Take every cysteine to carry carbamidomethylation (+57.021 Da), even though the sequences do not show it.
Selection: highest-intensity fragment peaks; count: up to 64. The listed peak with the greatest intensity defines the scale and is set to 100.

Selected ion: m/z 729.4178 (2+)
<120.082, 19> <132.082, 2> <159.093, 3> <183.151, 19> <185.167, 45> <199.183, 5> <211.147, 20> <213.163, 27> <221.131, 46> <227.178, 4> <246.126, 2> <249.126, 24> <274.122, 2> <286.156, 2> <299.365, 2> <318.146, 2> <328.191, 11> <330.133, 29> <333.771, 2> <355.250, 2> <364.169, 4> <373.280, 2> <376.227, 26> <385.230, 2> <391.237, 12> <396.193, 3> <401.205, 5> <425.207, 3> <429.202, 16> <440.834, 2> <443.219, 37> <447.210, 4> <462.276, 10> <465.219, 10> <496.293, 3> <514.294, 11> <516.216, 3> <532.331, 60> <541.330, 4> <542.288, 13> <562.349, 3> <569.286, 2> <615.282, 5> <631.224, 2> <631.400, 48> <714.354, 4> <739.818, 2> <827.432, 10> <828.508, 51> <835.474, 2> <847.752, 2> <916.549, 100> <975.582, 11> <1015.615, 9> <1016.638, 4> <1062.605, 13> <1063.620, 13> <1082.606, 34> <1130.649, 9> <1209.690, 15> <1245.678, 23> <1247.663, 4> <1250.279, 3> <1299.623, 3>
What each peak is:
120.082: immonium F
159.093: immonium W
183.151: int. PL-CO
185.167: a2
211.147: int. PL
213.163: b2
286.156: int. VW
328.191: b3
330.133: int. VDD
355.250: int. VVR
376.227: y3
385.230: int. VWV
425.207: b4-H2O
429.202: int. VDDV
443.219: b4
514.294: a5
516.216: int. DDVW
532.331: y4
541.330: int. WVVR
542.288: b5
631.400: y5
827.432: b7
916.549: y7
1015.615: y8
1082.606: b9
1130.649: y9
1245.678: y10
Possible peptides:
#1 IVDDVWVVRPLF (0.99)
Mods: none
Chemical formula: C71H108N16O17
Monoisotopic mass: 1456.8078 Da
Cleavages seen: 7 of 11
Taxon: Homo sapiens
Observed mass: 1456.821 Da

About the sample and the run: Sample source (organism): Homo sapiens. The method of fragmentation was HCD.